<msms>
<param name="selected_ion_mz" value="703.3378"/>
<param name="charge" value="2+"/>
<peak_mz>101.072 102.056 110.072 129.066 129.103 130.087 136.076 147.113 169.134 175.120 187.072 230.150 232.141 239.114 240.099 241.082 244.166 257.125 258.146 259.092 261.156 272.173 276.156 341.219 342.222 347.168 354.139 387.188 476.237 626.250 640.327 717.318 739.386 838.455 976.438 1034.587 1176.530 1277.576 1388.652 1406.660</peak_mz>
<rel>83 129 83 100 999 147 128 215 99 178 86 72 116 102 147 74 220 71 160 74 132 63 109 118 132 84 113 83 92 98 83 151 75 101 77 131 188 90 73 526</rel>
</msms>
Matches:
* KTAEEEELAEEK (near certain, 99%)
Modified residues: none
Monoisotopic mass: 1404.6620 Da
Precursor mass error: -0.7 ppm
Intensity explained: 39%
Cleavages seen: 5 of 11
Taxon: Homo sapiens
Order taken from the database: A3-L8, A9-E10
Peak labels:
immonium E: 102.056
y1-18: 129.103
y1-17: 130.087
y1: 147.113
b2: 230.150
y2-18: 258.146
y2: 276.156
y3-18: 387.188
y4: 476.237
y10: 1176.530
y11: 1277.576

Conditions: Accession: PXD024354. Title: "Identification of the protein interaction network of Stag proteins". This one is from Homo sapiens. Protein cleavage by trypsin. Instrument used: Q Exactive. Fragment peaks have been charge-reduced to 1+ wherever their charge could be determined.